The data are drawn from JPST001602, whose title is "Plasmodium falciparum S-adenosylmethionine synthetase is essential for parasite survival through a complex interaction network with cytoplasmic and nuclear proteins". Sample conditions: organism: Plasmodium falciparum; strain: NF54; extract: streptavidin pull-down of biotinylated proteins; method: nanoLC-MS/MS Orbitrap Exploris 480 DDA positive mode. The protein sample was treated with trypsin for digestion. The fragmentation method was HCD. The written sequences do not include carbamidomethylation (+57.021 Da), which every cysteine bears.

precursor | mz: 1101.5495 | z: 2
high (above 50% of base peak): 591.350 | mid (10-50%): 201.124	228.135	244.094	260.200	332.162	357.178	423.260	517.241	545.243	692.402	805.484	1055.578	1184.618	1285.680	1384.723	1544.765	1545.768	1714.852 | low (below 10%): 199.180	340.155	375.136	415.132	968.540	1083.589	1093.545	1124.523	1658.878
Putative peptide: INEMGLCVTESYLTPAYIK (prob. 0.99)
Modified residues: only the fixed ones; Chemical formula: C98H156N22O31S2; Precursor mass error: +4.4 ppm; Matched intensity: 91%; Backbone bonds with an ion: 15 of 18; Precursor neutral mass: 2201.084 Da
Assignments:
* 201.124 = internal-VT
* 228.135 = b2
* 244.094 = internal-NE
* 260.200 = y2
* 332.162 = internal-PAY
* 340.155 = b3-NH3
* 357.178 = b3
* 375.136 = internal-NEM
* 423.260 = y3
* 517.241 = a5
* 545.243 = b5
* 591.350 = y5
* 692.402 = y6
* 805.484 = y7
* 968.540 = y8
* 1055.578 = y9
* 1184.618 = y10
* 1285.680 = y11
* 1384.723 = y12
* 1544.765 = y13
* 1545.768 = y13 isotope
* 1714.852 = y15